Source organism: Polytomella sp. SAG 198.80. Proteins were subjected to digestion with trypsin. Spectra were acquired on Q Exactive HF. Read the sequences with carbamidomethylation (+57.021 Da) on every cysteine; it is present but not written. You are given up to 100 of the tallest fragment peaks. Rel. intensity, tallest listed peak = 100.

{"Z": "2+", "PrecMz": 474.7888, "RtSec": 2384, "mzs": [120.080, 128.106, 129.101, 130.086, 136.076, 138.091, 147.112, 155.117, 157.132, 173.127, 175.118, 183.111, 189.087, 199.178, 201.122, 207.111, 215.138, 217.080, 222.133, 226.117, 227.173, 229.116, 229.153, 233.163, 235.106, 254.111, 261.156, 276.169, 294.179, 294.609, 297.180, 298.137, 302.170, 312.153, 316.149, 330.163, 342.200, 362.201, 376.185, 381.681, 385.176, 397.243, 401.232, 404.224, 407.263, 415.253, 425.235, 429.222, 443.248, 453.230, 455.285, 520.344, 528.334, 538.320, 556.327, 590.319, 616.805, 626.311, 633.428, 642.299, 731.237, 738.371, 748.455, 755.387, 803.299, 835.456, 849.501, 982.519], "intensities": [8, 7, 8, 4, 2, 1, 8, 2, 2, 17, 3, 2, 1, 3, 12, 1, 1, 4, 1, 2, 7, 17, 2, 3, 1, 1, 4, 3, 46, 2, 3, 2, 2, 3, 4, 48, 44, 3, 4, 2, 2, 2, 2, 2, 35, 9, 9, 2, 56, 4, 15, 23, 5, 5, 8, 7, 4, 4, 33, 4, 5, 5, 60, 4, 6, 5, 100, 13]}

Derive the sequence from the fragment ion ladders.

The precursor ion (m/z 474.7888, charge 2+) has a neutral mass of 947.563 Da.

In the y series, reading runs from the C-terminus and begins at water plus a proton (19.018):
y1 147.112: +128.094 = K
y2 294.179: +147.067 = F
y3 407.263: +113.084 = L/I
y4 520.344: +113.081 = L/I
y5 633.428: +113.084 = L/I
y6 748.455: +115.027 = D
y7 849.501: +101.046 = T
Beyond the last y ion, up to the whole peptide (MH+): 99.07 = V

b ions: N-terminus first, starting mass one proton (1.007):
b2 201.122: +200.115 = a mass that would fit L/I + S, or T + V
b3 316.149: +115.027 = D

Sequence matched: VTDLLIFK (theoretical mass 947.569 Da). The masses do not tell L from I, so that choice is not read from the ladders.

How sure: 0.99
Peak assignments: 120.080 (F immonium), 129.101 (y1-H2O), 130.086 (y1-NH3), 147.112 (y1), 173.127 (a2), 183.111 (b2-H2O), 189.087 (int(TD-CO)), 199.178 (int(LL-CO)), 201.122 (b2), 217.080 (int(TD)), 227.173 (int(LL)), 229.116 (int(DL)), 233.163 (int(IF-CO)), 261.156 (int(IF)), 276.169 (y2-H2O), 294.179 (y2), 298.137 (b3-H2O), 312.153 (int(TDL-H2O)), 316.149 (b3), 330.163 (int(TDL)), 342.200 (int(DLL)), 407.263 (y3), 443.248 (int(TDLL)), 455.285 (int(DLLI)), 520.344 (y4), 633.428 (y5), 748.455 (y6), 849.501 (y7)